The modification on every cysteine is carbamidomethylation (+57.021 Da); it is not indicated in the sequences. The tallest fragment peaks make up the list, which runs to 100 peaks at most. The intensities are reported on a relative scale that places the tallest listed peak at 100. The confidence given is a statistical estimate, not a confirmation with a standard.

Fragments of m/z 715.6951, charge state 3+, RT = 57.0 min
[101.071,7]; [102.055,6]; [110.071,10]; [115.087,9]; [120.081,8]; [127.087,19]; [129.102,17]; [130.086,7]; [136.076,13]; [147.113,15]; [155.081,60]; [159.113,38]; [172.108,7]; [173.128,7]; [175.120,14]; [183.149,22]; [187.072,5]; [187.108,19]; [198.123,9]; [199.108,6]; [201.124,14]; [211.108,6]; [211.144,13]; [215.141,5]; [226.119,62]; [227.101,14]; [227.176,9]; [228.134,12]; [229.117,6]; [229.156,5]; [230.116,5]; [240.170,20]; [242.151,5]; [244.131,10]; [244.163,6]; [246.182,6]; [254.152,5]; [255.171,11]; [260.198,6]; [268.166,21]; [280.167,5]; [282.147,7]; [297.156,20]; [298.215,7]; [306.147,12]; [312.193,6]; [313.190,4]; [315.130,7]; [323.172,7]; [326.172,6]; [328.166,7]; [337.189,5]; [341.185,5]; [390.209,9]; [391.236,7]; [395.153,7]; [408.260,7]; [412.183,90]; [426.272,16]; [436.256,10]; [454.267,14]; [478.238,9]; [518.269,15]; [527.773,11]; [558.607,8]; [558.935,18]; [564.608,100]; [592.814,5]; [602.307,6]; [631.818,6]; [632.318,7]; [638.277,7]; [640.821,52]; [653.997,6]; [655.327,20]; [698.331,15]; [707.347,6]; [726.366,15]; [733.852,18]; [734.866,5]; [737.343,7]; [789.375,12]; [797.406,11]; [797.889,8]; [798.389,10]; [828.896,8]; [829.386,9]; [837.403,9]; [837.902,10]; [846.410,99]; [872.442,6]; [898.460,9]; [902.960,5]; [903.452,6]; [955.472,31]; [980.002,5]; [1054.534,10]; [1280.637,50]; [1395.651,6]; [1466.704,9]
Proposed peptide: SVGPLPQADPEVGTAAHQTNR
Conf.: near certain
Mods: none; Formula: C90H145N29O32; Calculated mass: 2144.0610 Da; Mass error: +1.1 ppm; Share of listed intensity explained: 70%; Protein: Melanophilin (MLPH, Q9BV36); Organism: Homo sapiens; Precursor neutral mass: 2144.063 Da
Interpreted peaks: y16++ (846.410) | int PQAD (412.183) | b3-H2O (226.119) | int GP (155.081) | y12++ (640.821) | y12 (1280.637) | a2 (159.113) | y9 (955.472) | int PL-CO (183.149) | int GPL (268.166) | y5 (655.327) | int PQA (297.156) | int GP-CO (127.087) | b2 (187.108) | y14++ (733.852) | a5 (426.272) | y4 (518.269) | y13++ (698.331) | y6 (726.366) | int PE (227.101) | int EV-CO (201.124) | b5 (454.267) | y1 (175.120) | int PL (211.144) | y15-NH3++ (789.375) | y7 (797.406) | y10++ (527.773) | H immonium (110.071) | y10 (1054.534) | y15++ iso1 (798.389) | b5-H2O (436.256) | y16-NH3++ (837.902) | b3 (244.131) | y9++ (478.238) | y14 (1466.704) | y3 (390.209) | y8 (898.460) | y16-H2O++ (837.403) | y15++ (797.889) | int PQADPE (638.277) | b4-H2O (323.172) | y12-NH3++ (632.318) | Q immonium (101.071) | int QAD (315.130) | y5++ (328.166) | y12-H2O++ (631.818) | int PE-CO (199.108) | y13 (1395.651) | int EV-H2O (211.108) | int PEV (326.172) | int EV (229.117) | E immonium (102.055) | int QT (230.116) | b4 (341.185) | y19++ (980.002) | int VGP (254.152) | int AD (187.072) | y17++ (902.960) | a4 (313.190)

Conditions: The study's record names Homo sapiens and Mus musculus. Sample details: material: pancreatic islets. Peptides were produced with trypsin as the protease. MS2 spectra: HCD, acquired on Q Exactive.